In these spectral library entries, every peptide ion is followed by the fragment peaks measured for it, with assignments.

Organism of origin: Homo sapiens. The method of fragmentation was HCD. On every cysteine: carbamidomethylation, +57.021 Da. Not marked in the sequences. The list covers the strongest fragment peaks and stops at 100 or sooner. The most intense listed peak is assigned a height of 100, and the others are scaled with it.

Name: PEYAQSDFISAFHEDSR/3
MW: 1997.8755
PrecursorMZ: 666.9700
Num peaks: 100
110.072 11 Imm-H
114.092 8
120.081 40 Imm-F
129.103 12
130.066 7
131.082 7 int. SA-CO
136.076 18 Imm-Y
143.082 5
147.113 6
159.077 6 int. SA
159.092 30
175.119 9 y1
189.088 6
199.108 57 a2
200.102 9 int. AQ
207.114 6 int. YA-CO
216.099 6 int. QS
225.099 4
227.103 78 b2
235.108 7 int. YA
258.160 5
262.152 87 y2
265.118 6 int. EY-CO
284.163 12
293.114 4 int. EY
302.171 4
322.145 14 y5^2+
350.136 9 int. SDF
355.071 7
359.030 23
363.168 6 int. YAQ
377.180 11 y3
382.137 5 int. HED
390.168 32 b3
395.677 8 y6^2+
429.091 9
461.210 10 b4
474.714 14 y8^2+
506.222 21 y4
531.257 7 y9^2+
551.333 10
553.272 5
565.229 5
571.325 6
589.265 11 b5
603.859 10
604.783 9 y10^2+
605.293 7
642.358 9
643.279 45 y5
658.883 5
659.380 7
662.306 8 y11^2+
676.296 4 b6
687.275 5
691.891 6
692.401 7
705.819 13 y12^2+
722.346 5
724.435 17
749.415 11
749.906 10
750.692 5
754.696 4
760.840 10 y13-H2O^2+
761.344 17 y13-NH3^2+
769.851 10 y13^2+
770.346 11
780.975 13
784.377 4
785.405 5
790.350 37 y6
791.333 34 b7
805.367 19 y14^2+
806.432 22
861.388 30 y7
862.979 8
863.484 11
869.386 5 b15^2+
878.395 6 y15-NH3^2+
886.903 18 y15^2+
887.403 23 y15^2+ 13C
905.421 4
930.409 5 y8-H2O
931.393 4 y8-NH3
933.442 7
938.388 12 b8
942.003 17
948.420 100 y8
952.425 10
1017.441 5
1018.458 5
1032.477 4
1061.503 24 y9
1076.004 4
1115.509 7
1120.515 5
1208.577 12 y10
1323.605 10 y11
1410.636 17 y12
Match confidence: 0.99

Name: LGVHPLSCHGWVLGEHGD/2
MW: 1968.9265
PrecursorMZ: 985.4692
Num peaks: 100
110.071 53 Imm-H
120.081 6
129.102 5
136.076 10
137.117 7
138.055 7
168.065 3
195.088 9 int. HG
204.087 10
235.119 5 int. HP
263.151 4
322.153 4
324.131 4 int. GEH
328.125 66 y3
379.245 48 a4
407.240 100 b4
437.215 3 int. LGEH
457.170 10 y4
504.295 3 b5
514.190 43 y5
617.388 10 b6
622.806 3 b11^2+
627.269 36 y6
633.804 4
672.340 4 b12^2+
726.341 20 y7
727.331 4
729.380 4
741.376 3
755.350 3
779.380 3
782.352 34 y14^2+
821.918 11 b15^2+
841.882 14 y15-H2O^2+
850.882 23 y15^2+
851.383 32 y15^2+ 13C
864.438 4 b8
876.445 16
881.937 3
883.782 4
884.119 3
890.438 26 b16^2+
900.420 8 y16^2+
912.427 9 y8
913.442 4
918.946 8 b17^2+
919.463 10
927.966 8
928.455 4
929.428 4
937.447 8
943.453 3
945.424 4
953.445 4
958.489 3
959.470 3
967.449 3
969.444 17 y9
975.427 4
976.468 38 parent-H2O^2+
977.958 11
1001.484 13 b9
1002.507 4
1026.441 3
1050.514 4
1052.538 3
1058.528 4 b10
1076.492 4
1083.513 3
1106.497 9 y10
1107.528 10
1121.567 9
1148.508 11
1174.550 3
1191.532 3
1205.557 3
1236.576 3
1237.558 7
1239.590 3
1244.594 13 b11
1266.542 9 y11
1303.625 3
1313.591 3
1316.640 3
1325.156 9
1343.675 22 b12
1353.565 21 y12
1373.626 9
1374.658 3
1423.585 3
1456.735 21 b13
1458.731 3
1466.635 8 y13
1513.763 4 b14
1514.749 4
1545.704 4 y14-H2O
1546.683 4
1563.703 93 y14
1566.739 10
1642.819 26 b15
Match confidence: 0.99

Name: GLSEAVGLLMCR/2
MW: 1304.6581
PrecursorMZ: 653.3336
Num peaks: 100
101.071 6
102.056 3 Imm-E
104.053 2 Imm-M
110.072 11
119.049 5
120.081 23
129.102 8
130.065 7
133.086 4
135.044 2
136.076 24
137.116 2
143.118 25 a2
147.113 5
157.134 6
159.092 13
159.113 4
171.113 17 b2
173.128 5 int. LS-CO
175.119 3 y1
181.139 2
183.112 2 int. LS-H2O
185.128 5
185.165 6
187.108 2
189.086 2 int. SE-CO
199.071 5 int. SE-H2O
199.181 2 int. LL-CO
201.087 2 int. EA
201.124 2 int. LS
207.114 2
212.103 2
213.160 2
217.081 13 int. SE
221.128 2
227.176 2 int. LL
229.117 2
233.128 5
235.108 2
240.134 6 b3-H2O
251.151 2
258.145 11 b3
260.197 2
261.125 2
270.108 2 int. SEA-H2O
282.145 2
288.119 20 int. SEA
301.188 2
327.130 2
335.150 6 y2
341.182 2
345.142 2
351.165 2
355.069 5
369.177 8 b4-H2O
387.187 7 b4
396.202 4
413.207 2
414.214 6
426.200 8
430.231 7 a5
440.215 8 b5-H2O
441.226 2
444.210 4
453.241 2
458.224 11 b5
466.189 14 y3
512.274 2
529.298 2 a6
539.283 8 b6-H2O
557.290 2 b6
579.273 22 y4
581.270 2
584.279 2
595.216 2
597.302 2
620.312 2
625.308 2
644.326 2 parent-H2O^2+
657.354 2
675.876 2
692.356 13 y5
714.351 2
726.369 2
747.342 5
749.380 100 y6
754.377 2
771.401 8
848.449 44 y7
850.437 5
870.467 2
887.467 2
919.316 2
919.486 27 y8
1034.481 2
1048.541 8 y9
1049.524 6
1135.568 13 y10
1136.554 8
1181.538 2
Match confidence: 0.99